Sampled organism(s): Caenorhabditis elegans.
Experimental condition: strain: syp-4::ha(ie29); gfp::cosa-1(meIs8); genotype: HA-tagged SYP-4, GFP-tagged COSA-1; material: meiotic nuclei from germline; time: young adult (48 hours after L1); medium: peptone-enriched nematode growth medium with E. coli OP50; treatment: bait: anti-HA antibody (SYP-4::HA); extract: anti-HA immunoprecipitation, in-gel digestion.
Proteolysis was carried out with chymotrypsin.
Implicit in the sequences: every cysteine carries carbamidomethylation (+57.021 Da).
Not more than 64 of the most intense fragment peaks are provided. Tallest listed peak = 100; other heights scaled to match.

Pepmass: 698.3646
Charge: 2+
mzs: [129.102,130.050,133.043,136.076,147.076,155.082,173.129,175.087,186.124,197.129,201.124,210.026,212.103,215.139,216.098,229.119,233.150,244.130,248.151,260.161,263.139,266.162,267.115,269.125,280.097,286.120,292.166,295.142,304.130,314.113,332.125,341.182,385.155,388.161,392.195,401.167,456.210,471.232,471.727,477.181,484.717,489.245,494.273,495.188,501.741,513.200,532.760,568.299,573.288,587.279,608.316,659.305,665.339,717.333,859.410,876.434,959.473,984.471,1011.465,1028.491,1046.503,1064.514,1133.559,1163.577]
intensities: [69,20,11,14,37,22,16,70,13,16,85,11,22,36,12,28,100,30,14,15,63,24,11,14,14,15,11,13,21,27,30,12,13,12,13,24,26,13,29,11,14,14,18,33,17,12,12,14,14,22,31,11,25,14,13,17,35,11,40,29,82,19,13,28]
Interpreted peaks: 233.150 (y2 +TL), 266.162 (b2 +HK), 494.273 (b4 +LD), 608.316 (b5 +N), 665.339 (b6 +G), 876.434 (b8 +PN), 489.245 (b9++ +T), 1064.514 (b10 +S), 532.760 (b10++), 1163.577 (b11 +V), 215.139 (y2-H2O), 248.151 (b2-H2O), 859.410 (b8-NH3), 959.473 (b9-H2O), 1046.503 (b10-H2O), 573.288 (b11-H2O++), 269.125 (NGP internal)
Top candidate: HKLDNGPNTSVTL
Posterior probability: 0.99
PTMs: none
Theoretical neutral mass: 1394.7154 Da
Error: -0.5 ppm
Cleavages seen: 8 of 12
Organism: Caenorhabditis elegans